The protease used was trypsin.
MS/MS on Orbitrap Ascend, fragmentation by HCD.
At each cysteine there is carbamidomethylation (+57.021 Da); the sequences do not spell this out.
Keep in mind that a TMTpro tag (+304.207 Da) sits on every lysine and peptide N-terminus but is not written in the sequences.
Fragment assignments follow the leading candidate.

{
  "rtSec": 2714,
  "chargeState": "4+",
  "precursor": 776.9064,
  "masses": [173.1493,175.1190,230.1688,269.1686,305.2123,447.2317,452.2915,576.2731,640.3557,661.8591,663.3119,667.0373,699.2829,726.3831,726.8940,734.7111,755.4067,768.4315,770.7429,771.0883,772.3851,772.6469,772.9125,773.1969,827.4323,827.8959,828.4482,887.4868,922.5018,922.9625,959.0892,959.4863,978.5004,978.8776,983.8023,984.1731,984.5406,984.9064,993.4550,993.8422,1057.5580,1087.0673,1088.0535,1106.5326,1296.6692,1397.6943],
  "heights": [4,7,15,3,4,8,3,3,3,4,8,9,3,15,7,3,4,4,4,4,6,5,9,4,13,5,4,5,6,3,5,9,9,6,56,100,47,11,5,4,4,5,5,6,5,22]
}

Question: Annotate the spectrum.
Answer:
mz,ion
175.1190,y1 +R
447.2317,y5
576.2731,y6 +E
663.3119,y7 +S
661.8591,y10++ +NKL
726.3831,y11++ +E
667.0373,y13+++ +KD
1057.5580,y14++ +D
452.2915,b1 +F
640.3557,b3 +ST
1106.5326,b7
827.4323,b9++ +KD
772.6469,prec-NH3++++
305.2123,intact tag

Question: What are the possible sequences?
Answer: FSTYTSDKDENKLSEASGGR
Match confidence: 99%

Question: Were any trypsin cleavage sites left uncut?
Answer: 2 (after K8 and K12).

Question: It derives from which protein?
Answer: Zinc finger CCCH domain-containing protein 15 (ZC3H15, Q8WU90, Homo sapiens), residues 355 to 374.

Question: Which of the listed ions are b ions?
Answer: b1, b3, b7 and b9.

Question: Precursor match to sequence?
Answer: Calc. m/z 776.9134, error -9.0 ppm.